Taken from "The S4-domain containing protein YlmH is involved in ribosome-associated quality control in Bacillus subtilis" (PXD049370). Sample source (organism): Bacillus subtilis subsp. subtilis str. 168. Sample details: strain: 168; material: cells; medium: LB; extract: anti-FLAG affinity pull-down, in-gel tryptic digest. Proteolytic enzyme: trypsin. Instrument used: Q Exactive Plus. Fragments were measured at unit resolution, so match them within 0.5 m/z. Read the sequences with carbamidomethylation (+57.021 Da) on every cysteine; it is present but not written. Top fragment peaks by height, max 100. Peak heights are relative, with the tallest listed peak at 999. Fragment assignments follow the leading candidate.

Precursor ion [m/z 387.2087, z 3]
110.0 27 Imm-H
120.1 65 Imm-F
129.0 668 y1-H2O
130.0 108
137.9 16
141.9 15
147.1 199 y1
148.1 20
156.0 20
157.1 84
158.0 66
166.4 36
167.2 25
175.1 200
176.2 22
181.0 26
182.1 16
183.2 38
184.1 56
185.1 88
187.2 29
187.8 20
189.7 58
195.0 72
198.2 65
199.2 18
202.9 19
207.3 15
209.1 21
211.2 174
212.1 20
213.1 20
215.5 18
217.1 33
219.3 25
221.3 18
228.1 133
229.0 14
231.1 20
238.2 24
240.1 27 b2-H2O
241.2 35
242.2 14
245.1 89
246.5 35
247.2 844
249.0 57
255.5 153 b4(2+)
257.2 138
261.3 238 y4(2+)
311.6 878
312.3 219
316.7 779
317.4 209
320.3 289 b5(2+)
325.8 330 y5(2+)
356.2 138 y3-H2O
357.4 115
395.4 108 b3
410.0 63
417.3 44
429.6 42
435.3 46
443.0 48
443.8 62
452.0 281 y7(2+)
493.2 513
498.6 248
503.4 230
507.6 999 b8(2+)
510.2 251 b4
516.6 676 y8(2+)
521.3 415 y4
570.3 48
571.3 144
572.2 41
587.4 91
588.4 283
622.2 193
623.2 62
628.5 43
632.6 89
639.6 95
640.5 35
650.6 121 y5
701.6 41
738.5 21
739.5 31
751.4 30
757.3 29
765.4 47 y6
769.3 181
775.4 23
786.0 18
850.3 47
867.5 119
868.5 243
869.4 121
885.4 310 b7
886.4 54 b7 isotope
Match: KEHDEFVKK
Estimated probability: 0.99
Alternatives: none found
Mods: none
Calculated mass: 1158.6033 Da
Precursor error: +0.8 ppm
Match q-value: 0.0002
Species: Bacillus subtilis
Precursor neutral mass: 1158.604 Da
Residues whose order the peaks leave open: F6-V7